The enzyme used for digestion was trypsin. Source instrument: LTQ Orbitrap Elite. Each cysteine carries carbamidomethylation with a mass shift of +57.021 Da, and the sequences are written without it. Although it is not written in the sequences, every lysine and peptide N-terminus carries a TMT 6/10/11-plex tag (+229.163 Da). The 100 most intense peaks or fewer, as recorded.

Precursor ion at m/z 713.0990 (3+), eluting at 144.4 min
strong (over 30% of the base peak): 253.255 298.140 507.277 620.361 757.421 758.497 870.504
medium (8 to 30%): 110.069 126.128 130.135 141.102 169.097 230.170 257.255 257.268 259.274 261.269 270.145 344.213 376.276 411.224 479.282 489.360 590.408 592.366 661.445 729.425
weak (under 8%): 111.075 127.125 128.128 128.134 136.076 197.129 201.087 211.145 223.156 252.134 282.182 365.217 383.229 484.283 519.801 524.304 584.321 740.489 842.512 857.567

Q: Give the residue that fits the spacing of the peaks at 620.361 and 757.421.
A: That is a gap of 137.060, so it matches histidine (H) (residue mass 137.059).

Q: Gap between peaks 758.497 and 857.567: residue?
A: It works out to 99.070, which fits valine (V) (residue mass 99.068).

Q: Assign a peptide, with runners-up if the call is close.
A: NYLHLPAEIVPATLK
Posterior probability: 99%

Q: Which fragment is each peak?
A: 620.36 = b3+, 757.42 = b4+, 758.50 = y5+, 298.14 = internal PAE, 507.28 = b2+, 870.50 = b5+, 169.10 = internal PA, 376.28 = y1+, 110.07 = imm. H, 590.41 = y3+, 230.17 = intact tag, 729.43 = a4+, 661.45 = y4+, 592.37 = a3+, 489.36 = y2+, 141.10 = internal PA-CO, 411.22 = internal LPAE, 270.15 = internal PAT, 126.13 = tag reporter, 344.21 = b1+, 479.28 = a2+, 130.14 = tag reporter, 128.13 = tag reporter, 128.13 = tag reporter, 857.57 = y6+, 383.23 = internal PATL, 842.51 = a5+, 252.13 = internal PAT-H2O, 519.80 = b7++, 740.49 = y5-H2O+, 197.13 = internal VP, 201.09 = internal AE, 584.32 = b8++, 127.13 = tag reporter, 484.28 = b6++, 282.18 = internal LPA, 136.08 = imm. Y, 211.15 = internal LP

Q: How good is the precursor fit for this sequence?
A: The calculated m/z is 713.0977, so the error is +1.8 ppm.

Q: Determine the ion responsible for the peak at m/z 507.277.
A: mz=507.277; ion=b2+; description=the first 2 residues (NY), charge 1+

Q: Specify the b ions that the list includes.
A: b1, b2, b3, b4, b5, b6, b7 and b8.

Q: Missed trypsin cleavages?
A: Missed sites: 0.